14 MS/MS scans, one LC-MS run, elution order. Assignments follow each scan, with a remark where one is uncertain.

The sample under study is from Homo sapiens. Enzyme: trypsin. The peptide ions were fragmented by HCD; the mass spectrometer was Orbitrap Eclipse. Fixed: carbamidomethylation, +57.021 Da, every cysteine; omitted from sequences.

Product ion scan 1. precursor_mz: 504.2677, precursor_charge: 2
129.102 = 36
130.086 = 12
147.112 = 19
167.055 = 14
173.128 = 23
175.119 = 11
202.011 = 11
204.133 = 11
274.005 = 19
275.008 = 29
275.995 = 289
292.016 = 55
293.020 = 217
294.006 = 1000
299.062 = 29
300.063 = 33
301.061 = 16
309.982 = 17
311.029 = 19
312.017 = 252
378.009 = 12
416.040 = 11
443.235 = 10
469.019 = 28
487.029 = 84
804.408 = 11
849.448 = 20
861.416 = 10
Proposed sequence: GTGARPYTGK
Probability correct: 90%
Peak annotations: y1-H2O = 129.102, y8 = 849.448, y1 = 147.112, y1-NH3 = 130.086, y2 = 204.133, b9 = 861.416, b5 = 443.235

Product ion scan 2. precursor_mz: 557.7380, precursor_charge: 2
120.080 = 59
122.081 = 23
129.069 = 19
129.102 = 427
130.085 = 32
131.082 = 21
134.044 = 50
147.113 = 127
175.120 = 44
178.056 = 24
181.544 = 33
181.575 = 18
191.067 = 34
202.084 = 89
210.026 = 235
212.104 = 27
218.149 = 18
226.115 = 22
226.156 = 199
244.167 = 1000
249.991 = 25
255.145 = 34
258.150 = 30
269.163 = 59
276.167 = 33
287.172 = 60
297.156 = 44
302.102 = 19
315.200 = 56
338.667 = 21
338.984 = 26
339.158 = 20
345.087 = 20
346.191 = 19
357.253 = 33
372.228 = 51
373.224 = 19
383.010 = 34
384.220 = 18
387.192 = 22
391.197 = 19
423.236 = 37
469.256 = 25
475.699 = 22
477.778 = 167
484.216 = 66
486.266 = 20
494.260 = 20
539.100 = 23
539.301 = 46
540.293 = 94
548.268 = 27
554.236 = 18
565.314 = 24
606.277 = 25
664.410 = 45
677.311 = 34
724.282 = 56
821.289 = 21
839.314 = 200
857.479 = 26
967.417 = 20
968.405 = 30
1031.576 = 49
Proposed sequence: FKDCCQEK
Probability correct: 90%
Peak annotations: y1-H2O = 129.102, b6 = 839.314, y1 = 147.113, immonium F = 120.080, y5 = 724.282, b2 = 276.167, y1-NH3 = 130.085, y3-NH3 = 387.192, y6-H2O = 821.289, b3 = 391.197

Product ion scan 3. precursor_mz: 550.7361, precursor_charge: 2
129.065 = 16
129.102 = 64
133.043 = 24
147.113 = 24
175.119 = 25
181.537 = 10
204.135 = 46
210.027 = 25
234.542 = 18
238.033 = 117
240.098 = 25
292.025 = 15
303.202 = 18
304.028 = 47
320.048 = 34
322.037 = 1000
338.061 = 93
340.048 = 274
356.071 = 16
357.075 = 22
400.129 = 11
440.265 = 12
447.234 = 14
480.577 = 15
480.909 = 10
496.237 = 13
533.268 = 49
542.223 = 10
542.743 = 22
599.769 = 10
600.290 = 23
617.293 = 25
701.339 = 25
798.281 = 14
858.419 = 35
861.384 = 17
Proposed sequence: (-17.03)-QQCTCHVGK
Probability correct: 90%
Peak annotations: y1-H2O = 129.102, y2 = 204.135, y6 = 701.339, b2 = 240.098, y1 = 147.113, immonium C(cam) = 133.043, y5 = 600.290, y3 = 303.202, y7 = 861.384, b6 = 798.281, y4 = 440.265, b3 = 400.129, p-NH3++ = 542.223

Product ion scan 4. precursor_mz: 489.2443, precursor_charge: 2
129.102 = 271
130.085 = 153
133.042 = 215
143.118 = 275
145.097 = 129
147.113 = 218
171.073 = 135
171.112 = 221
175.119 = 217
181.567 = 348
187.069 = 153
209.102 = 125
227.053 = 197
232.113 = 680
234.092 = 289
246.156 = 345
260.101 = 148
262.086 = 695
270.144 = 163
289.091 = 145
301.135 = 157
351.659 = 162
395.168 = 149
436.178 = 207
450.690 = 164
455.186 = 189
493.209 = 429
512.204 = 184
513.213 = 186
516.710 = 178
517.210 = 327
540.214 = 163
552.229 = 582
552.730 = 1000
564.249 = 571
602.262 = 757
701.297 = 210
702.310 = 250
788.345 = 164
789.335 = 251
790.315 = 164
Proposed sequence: none found

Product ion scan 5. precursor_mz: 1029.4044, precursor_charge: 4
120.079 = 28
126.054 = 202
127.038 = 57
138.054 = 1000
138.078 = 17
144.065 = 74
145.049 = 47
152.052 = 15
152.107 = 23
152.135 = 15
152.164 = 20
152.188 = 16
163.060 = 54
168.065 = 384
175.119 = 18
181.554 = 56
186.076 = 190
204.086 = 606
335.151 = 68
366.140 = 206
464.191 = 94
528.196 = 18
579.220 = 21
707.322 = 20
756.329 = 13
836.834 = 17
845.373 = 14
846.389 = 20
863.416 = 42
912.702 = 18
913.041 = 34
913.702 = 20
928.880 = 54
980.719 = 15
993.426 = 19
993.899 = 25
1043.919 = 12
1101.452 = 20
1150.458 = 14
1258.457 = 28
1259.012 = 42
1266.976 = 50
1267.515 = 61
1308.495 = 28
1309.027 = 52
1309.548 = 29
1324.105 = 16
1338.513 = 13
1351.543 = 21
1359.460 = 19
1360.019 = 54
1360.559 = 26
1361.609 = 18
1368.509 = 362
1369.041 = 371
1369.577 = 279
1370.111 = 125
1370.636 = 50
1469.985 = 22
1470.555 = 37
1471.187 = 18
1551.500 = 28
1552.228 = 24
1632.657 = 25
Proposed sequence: unidentified

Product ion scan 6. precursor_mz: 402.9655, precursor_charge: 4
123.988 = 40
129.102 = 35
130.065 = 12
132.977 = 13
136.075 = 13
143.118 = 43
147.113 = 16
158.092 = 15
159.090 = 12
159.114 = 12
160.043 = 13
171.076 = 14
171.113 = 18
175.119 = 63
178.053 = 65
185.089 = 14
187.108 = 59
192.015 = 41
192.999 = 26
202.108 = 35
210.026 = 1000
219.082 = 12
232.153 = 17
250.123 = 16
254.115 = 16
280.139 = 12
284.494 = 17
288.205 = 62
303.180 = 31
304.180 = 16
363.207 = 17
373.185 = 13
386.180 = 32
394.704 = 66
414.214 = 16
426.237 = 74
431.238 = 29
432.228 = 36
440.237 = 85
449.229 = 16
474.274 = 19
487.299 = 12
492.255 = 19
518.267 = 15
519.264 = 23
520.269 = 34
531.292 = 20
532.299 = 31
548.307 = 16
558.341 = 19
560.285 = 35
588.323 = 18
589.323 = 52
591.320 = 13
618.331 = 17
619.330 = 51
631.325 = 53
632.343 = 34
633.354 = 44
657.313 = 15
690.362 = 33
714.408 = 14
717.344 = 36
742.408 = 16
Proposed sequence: no reliable match

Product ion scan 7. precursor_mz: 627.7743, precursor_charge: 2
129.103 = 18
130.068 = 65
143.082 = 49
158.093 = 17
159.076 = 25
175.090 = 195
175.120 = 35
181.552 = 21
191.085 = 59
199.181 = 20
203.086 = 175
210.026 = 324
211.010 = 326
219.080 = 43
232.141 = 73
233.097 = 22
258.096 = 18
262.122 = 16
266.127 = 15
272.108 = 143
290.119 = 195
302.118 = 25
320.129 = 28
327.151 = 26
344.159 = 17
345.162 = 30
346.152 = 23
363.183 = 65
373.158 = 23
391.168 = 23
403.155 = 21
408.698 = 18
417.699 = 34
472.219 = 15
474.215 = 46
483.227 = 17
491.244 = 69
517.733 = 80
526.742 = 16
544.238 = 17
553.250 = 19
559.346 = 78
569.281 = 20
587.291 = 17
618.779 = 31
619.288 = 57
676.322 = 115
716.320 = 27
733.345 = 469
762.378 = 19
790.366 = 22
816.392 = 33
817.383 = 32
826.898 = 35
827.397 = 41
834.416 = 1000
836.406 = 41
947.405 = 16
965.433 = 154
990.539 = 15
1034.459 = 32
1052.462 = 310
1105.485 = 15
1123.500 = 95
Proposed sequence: unknown

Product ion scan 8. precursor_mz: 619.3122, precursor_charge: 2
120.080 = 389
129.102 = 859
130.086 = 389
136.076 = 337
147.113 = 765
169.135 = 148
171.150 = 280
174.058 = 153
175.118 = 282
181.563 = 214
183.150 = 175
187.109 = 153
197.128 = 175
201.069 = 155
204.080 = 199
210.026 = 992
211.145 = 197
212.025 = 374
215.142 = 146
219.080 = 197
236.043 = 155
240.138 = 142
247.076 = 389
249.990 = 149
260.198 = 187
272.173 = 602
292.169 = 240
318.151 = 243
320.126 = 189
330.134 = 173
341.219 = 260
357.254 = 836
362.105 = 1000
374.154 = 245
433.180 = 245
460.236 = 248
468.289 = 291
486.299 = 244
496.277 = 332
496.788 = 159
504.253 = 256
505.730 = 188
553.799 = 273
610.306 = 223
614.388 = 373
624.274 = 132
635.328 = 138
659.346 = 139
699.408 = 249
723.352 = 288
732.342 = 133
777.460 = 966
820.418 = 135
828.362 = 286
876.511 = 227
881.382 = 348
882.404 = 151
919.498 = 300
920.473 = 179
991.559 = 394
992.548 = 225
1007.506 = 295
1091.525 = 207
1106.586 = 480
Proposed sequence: MDDVYKEPLK
Probability correct: 99%
Peak annotations: b3 = 362.105, y6 = 777.460, y3 = 357.254, y1 = 147.113, y9 = 1106.586, y8 = 991.559, y1-NH3 = 130.086, b2 = 247.076, y5 = 614.388, b7 = 881.382, immonium Y = 136.076, y8++ = 496.277, y4-H2O = 468.289, y9++ = 553.799, y4 = 486.299, internal YK = 292.169, y7 = 876.511, p-H2O++ = 610.306, b9 = 1091.525, internal PL = 211.145, a2 = 219.080, y2 = 260.198, internal PL-CO = 183.150, internal DDV = 330.134

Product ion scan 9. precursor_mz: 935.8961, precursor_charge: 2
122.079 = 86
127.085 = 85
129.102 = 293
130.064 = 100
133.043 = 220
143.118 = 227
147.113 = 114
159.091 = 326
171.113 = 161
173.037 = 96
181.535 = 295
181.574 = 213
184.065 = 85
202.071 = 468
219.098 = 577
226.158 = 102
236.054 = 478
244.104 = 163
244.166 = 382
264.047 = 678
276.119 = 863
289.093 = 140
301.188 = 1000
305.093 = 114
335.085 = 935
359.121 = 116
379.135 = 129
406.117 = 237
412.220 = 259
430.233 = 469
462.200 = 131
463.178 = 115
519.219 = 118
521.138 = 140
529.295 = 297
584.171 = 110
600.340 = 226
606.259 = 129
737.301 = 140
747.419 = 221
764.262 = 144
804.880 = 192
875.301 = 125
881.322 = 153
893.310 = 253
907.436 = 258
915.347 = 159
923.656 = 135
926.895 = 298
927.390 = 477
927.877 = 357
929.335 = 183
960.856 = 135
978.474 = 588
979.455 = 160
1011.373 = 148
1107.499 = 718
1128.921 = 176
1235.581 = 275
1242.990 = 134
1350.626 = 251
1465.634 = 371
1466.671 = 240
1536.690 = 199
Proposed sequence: none found

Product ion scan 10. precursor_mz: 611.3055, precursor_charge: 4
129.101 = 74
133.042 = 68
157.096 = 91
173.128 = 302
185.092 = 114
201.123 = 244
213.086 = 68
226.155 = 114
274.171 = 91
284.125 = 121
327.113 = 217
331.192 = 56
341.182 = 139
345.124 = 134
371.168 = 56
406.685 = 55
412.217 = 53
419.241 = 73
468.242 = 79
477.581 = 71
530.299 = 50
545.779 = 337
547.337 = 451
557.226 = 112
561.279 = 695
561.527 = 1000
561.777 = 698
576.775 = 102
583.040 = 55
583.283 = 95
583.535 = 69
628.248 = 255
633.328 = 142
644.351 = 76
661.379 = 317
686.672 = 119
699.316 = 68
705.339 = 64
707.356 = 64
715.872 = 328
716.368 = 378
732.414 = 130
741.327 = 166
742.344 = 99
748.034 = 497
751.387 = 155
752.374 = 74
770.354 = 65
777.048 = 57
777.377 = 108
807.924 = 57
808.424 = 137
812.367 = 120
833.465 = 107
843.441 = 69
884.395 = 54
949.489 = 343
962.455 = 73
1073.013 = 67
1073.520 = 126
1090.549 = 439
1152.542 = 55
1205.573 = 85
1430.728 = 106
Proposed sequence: LSPSCPDALAPKDPCTANPFRK
Probability correct: 99%
Peak annotations: y20++++ iso1 = 561.527, y20++++ iso2 = 561.777, y20++++ = 561.279, y20+++ = 748.034, y4 = 547.337, y9 = 1090.549, y12++ iso1 = 716.368, y17++ = 949.489, y9++ = 545.779, y12++ = 715.872, y5 = 661.379, a2 = 173.128, b2 = 201.123, internal PSC-H2O = 327.113, y13++ = 751.387, y17+++ = 633.328, internal PKD = 341.182, internal PSC = 345.124, y6 = 732.414, y9-NH3 = 1073.520, internal PDA = 284.125, y18+++ = 686.672, internal SP = 185.092, internal PK = 226.155, y21+++ iso1 = 777.377, y7 = 833.465, y12 = 1430.728, y4++ = 274.171, internal SP-CO = 157.096, y10 = 1205.573, y5-NH3 = 644.351, y1-H2O = 129.101, y12+++ = 477.581, y15++ = 843.441, immonium C(cam) = 133.042, internal PKDPCT = 699.316, internal PD = 213.086, y19++ = 1073.013, y12-NH3++ = 707.356, y21+++ = 777.048, y14++ = 807.924, y5++ = 331.192, internal APKD = 412.217

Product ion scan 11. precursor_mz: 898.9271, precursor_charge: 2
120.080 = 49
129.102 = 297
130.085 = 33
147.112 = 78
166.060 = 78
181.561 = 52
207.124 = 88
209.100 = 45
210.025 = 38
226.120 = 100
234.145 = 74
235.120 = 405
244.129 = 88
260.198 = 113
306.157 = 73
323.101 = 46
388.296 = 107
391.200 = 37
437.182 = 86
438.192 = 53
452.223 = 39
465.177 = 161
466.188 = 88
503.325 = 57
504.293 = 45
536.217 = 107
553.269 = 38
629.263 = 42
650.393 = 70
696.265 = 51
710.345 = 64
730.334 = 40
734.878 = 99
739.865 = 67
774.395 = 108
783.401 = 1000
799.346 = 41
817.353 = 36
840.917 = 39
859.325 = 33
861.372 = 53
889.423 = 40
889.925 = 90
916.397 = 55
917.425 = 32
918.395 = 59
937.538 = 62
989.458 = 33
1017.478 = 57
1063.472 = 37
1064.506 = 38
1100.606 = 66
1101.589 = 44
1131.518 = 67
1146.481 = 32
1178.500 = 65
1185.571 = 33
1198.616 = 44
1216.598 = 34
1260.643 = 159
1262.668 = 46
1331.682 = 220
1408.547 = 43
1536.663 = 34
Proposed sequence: CDRNLAMGVNLTSMSK
Probability correct: 90%
Peak annotations: y1-H2O = 129.102, p-H2O++ = 889.925, y1 = 147.112, y2 = 234.145, b10 = 1131.518, b8 = 918.395, b9 = 1017.478, b7 = 861.372, b6 = 730.334, y4 = 452.223, y5 = 553.269, b15-NH3++ = 817.353, y1-NH3 = 130.085
Further peaks fit a co-eluting peptide: DDPHACYSTVFDKLK (2+), giving y2 = 260.198, y3 = 388.296, b4 = 465.177, y4 = 503.325, b5 = 536.217, y5 = 650.393, y8 = 937.538, y9 = 1100.606, y10 = 1260.643, y11 = 1331.682, b12 = 1408.547

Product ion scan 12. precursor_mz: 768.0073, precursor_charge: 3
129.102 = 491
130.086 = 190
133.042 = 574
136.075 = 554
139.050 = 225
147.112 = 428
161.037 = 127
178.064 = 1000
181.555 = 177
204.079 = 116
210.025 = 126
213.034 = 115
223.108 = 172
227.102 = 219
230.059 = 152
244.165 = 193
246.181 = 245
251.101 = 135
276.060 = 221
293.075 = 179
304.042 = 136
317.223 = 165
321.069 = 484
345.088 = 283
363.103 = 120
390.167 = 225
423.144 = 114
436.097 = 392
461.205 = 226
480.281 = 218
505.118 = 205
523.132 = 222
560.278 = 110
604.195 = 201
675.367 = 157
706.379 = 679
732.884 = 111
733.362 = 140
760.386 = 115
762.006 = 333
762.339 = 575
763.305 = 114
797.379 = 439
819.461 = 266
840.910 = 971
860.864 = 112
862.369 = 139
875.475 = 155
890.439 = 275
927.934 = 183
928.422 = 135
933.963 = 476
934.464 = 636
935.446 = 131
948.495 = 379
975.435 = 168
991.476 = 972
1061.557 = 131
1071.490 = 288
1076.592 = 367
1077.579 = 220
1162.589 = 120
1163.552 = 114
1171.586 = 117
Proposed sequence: CCDSVSEDCIKELPEYAVK
Probability correct: 99%
Peak annotations: y17++ = 991.476, y14++ = 840.910, y6 = 706.379, y16++ iso1 = 934.464, p-NH3+++ = 762.339, a1 = 133.042, immonium Y = 136.075, y1-H2O = 129.102, b2 = 321.069, y16++ = 933.963, y13++ = 797.379, y1 = 147.112, b3 = 436.097, y8 = 948.495, y9 = 1076.592, p-H2O+++ = 762.006, y18++ = 1071.490, y15++ = 890.439, y7 = 819.461, y2 = 246.181, internal PEYA = 461.205, internal PEY = 390.167, b4 = 523.132, internal PE = 227.102, y4 = 480.281, b4-H2O = 505.118, b5-H2O = 604.195, y1-NH3 = 130.086, a2 = 293.075, y3 = 317.223, y11++ = 675.367, y12++ = 732.884

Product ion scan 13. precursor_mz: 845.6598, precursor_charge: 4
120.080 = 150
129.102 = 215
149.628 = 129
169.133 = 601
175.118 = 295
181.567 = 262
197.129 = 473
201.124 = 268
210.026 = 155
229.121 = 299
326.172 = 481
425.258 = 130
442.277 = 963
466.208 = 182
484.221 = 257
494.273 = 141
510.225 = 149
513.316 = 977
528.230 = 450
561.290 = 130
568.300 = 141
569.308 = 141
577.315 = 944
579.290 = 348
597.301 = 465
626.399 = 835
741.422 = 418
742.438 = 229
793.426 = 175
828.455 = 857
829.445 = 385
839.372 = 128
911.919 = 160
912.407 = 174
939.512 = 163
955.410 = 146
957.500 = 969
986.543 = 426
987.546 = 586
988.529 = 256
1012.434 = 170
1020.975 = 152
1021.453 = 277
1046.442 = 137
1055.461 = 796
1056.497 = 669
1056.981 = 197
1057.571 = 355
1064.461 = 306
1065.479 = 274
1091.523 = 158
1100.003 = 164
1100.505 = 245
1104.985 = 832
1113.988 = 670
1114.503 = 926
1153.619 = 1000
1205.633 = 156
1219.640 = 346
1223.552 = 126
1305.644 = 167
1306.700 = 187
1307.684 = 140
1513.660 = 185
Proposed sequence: SGTHTLPVEQGDMQGHFSMSVPVESDIAPVAR
Probability correct: 90%
Peak annotations: y11 = 1153.619, y5 = 513.316, y9 = 957.500, y4 = 442.277, y11++ = 577.315, y8 = 828.455, y6 = 626.399, b21-H2O++ = 1104.985, b20-H2O++ = 1055.461, b21++ = 1113.988, internal PV-CO = 169.133, internal PVE = 326.172, internal PV = 197.129, b6 = 597.301, internal PVESD = 528.230, y7 = 741.422, b6-H2O = 579.290, b20++ = 1064.461, y1 = 175.118, b5 = 484.221, b5-H2O = 466.208, b8 = 793.426, b19-NH3++ = 1012.434, b17++ = 911.919, immonium F = 120.080, b18++ = 955.410, a6 = 569.308, y11-H2O++ = 568.300, y4-NH3 = 425.258

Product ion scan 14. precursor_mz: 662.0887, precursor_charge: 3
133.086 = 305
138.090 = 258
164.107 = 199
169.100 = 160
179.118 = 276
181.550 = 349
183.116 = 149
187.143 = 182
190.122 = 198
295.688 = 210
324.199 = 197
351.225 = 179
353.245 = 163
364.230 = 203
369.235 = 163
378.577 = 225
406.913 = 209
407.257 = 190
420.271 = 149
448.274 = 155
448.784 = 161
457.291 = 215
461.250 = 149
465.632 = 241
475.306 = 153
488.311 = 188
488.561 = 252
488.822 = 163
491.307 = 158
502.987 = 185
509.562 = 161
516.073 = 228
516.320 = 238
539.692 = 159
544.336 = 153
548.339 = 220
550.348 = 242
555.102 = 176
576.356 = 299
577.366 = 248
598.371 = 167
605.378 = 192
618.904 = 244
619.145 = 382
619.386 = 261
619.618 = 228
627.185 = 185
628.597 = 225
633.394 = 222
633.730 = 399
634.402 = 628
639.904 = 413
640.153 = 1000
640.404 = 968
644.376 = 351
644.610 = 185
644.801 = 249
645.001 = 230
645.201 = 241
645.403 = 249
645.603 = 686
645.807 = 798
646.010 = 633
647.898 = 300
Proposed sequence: no reliable match